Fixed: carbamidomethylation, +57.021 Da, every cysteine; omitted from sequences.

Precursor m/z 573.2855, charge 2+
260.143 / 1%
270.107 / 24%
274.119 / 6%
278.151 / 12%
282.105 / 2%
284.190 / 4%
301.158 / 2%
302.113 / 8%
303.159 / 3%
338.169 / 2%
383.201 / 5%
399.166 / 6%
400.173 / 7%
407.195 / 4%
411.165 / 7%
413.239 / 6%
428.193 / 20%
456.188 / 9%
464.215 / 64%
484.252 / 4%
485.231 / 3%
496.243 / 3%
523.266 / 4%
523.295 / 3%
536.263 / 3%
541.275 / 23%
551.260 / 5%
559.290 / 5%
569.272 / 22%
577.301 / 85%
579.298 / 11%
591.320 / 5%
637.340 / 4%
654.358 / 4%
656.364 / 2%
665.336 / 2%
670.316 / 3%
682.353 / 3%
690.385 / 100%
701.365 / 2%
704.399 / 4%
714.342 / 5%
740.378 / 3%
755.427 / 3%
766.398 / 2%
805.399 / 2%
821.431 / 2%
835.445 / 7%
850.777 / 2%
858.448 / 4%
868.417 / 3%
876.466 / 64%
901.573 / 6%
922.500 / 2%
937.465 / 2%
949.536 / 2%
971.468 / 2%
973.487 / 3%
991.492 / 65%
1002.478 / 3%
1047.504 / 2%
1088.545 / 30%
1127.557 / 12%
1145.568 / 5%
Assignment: GPDWILGEMK, confident, 99%
Mods: none | Precursor error: -1.9 ppm | Bond coverage: 8 of 9 | Protein's organism: Mus musculus | Order not fixed by the main ion series: M9-K10
Identified fragments: 260.143: y(2)-H2O; 270.107: b(3); 274.119: internal DW-CO; 278.151: y(2); 302.113: internal DW; 399.166: internal PDW; 407.195: y(3); 413.239: internal ILGE; 428.193: a(4); 456.188: b(4); 464.215: y(4); 496.243: y(8)²⁺; 536.263: y(9)-NH3²⁺; 541.275: a(5); 551.260: b(5)-H2O; 559.290: y(5)-H2O; 569.272: b(5); 577.301: y(5); 654.358: a(6); 682.353: b(6); 690.385: y(6); 858.448: y(7)-H2O; 868.417: b(8); 876.466: y(7); 973.487: y(8)-H2O; 991.492: y(8); 1088.545: y(9); 1145.568: parent

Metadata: The sample originates from Mus musculus. Enzymatic digestion was performed using trypsin. The measurements were made on timsTOF Pro. Fragment peaks have been charge-reduced to 1+ wherever their charge could be determined.